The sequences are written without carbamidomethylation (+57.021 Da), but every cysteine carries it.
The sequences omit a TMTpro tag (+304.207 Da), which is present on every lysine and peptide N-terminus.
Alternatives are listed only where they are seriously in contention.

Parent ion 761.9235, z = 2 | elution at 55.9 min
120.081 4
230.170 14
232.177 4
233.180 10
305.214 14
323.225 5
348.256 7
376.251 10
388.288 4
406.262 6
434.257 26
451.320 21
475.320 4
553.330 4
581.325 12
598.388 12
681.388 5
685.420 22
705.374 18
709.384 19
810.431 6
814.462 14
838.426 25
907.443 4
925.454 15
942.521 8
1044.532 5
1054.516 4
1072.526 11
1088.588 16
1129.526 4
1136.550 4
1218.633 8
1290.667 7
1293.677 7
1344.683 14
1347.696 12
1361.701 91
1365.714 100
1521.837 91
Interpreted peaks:
434.257	b1
838.426	b4
685.420	y3
451.320	y1
709.384	b3
925.454	b5
814.462	y4
305.214	cleaved tag
581.325	b2
598.388	y2
1072.526	b6
942.521	y5
406.262	a1
810.431	a4
1044.532	a6
681.388	a3
1054.516	b6-H2O
553.330	a2
907.443	b5-H2O
120.081	F immonium
Best hit: EFQESFK
Certainty: 99%
Elemental formula: C58[13C]14H109N11[15N]4O20; Calculated monoisotopic mass: 1521.8324 Da; Matched intensity: 36%; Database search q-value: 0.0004; Source protein: Microtubule-actin cross-linking factor 1 (Macf1, D3ZHV2); Protein positions: 2952-2958; Organism: Rattus norvegicus; Precursor neutral mass: 1521.832 Da; Residues whose order the peaks leave open: none

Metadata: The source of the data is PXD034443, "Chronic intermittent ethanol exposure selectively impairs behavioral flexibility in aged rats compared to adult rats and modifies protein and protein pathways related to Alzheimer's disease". The sample is from Rattus norvegicus. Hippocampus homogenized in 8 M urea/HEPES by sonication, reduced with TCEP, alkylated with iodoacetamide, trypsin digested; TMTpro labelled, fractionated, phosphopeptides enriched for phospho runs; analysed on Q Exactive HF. Recorded for this sample: material: hippocampus; time: aged (70 weeks old at start); tmt mix: ethanol gavage and water gavage rats; fraction: 23. Digestion was done with trypsin. Recorded on Q Exactive HF.